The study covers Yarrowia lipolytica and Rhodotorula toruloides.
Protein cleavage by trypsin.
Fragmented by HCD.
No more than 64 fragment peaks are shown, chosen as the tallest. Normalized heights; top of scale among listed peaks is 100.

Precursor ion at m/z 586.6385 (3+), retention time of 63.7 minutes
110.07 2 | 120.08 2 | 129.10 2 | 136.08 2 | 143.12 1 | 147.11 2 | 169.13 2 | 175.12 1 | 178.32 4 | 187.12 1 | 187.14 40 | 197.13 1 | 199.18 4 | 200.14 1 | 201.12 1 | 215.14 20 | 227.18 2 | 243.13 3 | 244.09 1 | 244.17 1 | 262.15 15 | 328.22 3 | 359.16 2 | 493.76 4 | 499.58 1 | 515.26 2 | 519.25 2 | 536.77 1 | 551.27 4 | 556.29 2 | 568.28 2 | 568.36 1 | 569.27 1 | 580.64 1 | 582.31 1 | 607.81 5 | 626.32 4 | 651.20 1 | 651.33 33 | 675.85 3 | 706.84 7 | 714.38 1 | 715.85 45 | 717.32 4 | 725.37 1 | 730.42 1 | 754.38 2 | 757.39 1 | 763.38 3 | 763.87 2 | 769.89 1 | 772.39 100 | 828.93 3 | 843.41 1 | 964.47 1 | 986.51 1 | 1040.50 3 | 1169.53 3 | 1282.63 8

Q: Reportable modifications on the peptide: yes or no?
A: No, there is none to report.

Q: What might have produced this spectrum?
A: TLLESLDRLPNEDSR 0.99

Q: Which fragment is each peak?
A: y_1+ = 175.12, a_2+ = 187.14, b_2-H2O+ = 197.13, int. LL-CO = 199.18, int. SL = 201.12, b_2+ = 215.14, int. LL = 227.18, int. LE = 243.13, int. NE = 244.09, y_2+ = 262.15, b_3+ = 328.22, y_6++ = 359.16, y_8++ = 493.76, y_13+++ = 515.26, y_9++ = 551.27, prec-H2O+++ = 580.64, y_10++ = 607.81, y_11++ = 651.33, y_12-H2O++ = 706.84, y_12++ = 715.85, y_6+ = 717.32, y_13-H2O++ = 763.38, y_13-NH3++ = 763.87, y_13++ = 772.39, y_14++ = 828.93, y_8+ = 986.51